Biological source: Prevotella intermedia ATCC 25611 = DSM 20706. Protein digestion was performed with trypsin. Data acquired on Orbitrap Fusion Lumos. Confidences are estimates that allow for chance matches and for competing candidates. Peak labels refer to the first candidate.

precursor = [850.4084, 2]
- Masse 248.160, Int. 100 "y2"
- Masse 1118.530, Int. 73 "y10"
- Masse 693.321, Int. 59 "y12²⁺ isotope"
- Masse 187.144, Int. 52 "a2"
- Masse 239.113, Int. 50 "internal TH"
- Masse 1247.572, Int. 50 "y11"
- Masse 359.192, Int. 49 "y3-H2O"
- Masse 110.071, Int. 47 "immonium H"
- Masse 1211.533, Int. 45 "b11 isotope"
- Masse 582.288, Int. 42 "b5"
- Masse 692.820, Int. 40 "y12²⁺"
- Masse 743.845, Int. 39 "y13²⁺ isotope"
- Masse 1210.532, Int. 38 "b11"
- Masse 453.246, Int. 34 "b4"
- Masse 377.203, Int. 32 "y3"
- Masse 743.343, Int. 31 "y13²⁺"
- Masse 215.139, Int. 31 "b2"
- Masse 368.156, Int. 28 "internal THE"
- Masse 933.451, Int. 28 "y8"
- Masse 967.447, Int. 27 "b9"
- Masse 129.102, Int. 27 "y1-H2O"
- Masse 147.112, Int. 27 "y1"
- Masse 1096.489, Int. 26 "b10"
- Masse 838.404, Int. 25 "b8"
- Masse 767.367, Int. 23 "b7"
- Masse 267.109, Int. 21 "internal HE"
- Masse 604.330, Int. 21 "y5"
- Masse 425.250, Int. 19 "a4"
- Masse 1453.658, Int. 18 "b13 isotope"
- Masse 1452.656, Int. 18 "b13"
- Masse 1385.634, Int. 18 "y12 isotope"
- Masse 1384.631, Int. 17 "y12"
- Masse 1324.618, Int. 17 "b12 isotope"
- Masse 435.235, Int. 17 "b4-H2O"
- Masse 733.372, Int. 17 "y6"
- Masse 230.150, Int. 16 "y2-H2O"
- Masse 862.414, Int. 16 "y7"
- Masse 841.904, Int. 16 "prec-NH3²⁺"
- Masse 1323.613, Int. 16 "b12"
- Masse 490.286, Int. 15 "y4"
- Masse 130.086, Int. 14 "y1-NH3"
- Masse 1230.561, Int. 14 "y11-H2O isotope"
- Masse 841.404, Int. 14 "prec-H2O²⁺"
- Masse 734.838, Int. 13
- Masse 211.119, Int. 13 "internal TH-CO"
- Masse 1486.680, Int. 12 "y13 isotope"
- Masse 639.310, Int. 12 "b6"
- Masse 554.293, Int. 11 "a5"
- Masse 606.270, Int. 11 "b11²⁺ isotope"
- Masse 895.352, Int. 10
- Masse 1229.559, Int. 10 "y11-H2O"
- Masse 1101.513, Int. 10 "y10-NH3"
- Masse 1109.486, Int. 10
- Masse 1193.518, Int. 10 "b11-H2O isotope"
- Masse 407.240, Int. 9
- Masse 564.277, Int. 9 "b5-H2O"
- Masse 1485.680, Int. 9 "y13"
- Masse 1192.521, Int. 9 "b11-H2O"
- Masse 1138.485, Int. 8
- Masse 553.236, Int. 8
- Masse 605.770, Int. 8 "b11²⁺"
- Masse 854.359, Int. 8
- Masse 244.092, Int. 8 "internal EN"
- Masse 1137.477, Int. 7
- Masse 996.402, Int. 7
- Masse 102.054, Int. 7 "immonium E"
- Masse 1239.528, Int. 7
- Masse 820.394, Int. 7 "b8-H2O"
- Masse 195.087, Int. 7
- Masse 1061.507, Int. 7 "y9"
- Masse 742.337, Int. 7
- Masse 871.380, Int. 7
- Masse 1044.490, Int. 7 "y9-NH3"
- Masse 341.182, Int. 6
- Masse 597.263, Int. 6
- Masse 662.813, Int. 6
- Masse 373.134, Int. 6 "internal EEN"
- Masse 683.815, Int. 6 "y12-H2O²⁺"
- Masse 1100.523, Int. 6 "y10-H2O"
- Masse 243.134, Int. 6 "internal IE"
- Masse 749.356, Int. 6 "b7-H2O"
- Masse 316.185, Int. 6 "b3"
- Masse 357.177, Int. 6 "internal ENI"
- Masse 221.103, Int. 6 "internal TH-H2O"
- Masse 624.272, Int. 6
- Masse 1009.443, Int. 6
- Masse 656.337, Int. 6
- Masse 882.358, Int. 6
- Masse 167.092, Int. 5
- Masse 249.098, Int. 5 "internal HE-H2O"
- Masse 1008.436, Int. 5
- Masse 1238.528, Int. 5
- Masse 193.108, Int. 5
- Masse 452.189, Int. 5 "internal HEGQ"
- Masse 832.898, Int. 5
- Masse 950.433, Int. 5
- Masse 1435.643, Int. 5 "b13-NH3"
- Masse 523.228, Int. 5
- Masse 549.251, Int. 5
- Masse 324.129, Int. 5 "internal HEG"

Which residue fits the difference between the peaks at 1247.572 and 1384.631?
Gap 137.059: histidine (H), residue mass 137.059.

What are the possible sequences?
TLTHEGQAEENIETK - 0.99

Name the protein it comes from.
Peptidase (CTM50_07805, A0A246EVP6), residues 527 to 541; number of other genes with the same peptide: 12.

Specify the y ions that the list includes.
y1, y2, y3, y4, y5, y6, y7, y8, y9, y10, y11, y12 and y13.

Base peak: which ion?
Ion y2 is the peak at m/z 248.160: the last 2 residues (TK), charge 1+.

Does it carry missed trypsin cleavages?
No missed sites.